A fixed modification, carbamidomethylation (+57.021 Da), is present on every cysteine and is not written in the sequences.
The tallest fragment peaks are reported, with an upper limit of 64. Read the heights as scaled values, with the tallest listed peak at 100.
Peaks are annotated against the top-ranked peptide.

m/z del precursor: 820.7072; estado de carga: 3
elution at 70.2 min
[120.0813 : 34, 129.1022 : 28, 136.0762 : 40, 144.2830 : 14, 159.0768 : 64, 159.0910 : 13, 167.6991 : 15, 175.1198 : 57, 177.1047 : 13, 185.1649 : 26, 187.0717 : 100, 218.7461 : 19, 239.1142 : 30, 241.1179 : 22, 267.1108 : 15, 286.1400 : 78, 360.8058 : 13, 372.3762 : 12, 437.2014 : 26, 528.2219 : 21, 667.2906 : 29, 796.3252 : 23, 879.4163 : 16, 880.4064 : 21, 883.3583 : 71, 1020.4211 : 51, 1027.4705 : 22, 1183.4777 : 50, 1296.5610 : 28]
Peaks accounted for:
- 175.12: y1
- 437.20: y3
- 667.29: y5
- 796.33: y6
- 883.36: y7
- 1020.42: y8
- 1183.48: y9
- 1296.56: y10
- 187.07: b2
- 286.14: b3
- 880.41: b8
- 1027.47: b9
- 159.08: a2
- 239.11: TH internal
- 120.08: imm(F)
- 136.08: imm(Y)
Possible identities:
1) DAVLTHENFHLYHSETEMMR | 0.99
Modifications: none | Chemical formula: C106H158N30O34S2 | Precursor error: -0.0 ppm | Matched intensity: 76% | From protein: Glycine dehydrogenase (decarboxylating) (gcvP, B4F0N7) | Residues: 471-490 | Organism: Proteus mirabilis | Stretches of unproven order: D1-A2, L4-N8, T16-E17

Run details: Species in the dataset: Candida albicans and Proteus mirabilis HI4320. The sample: strain: HI4320; medium: KBM cell culture medium; treatment: none (unconditioned medium); time: 5 h. Digestion was done with trypsin. Acquired on Q Exactive HF.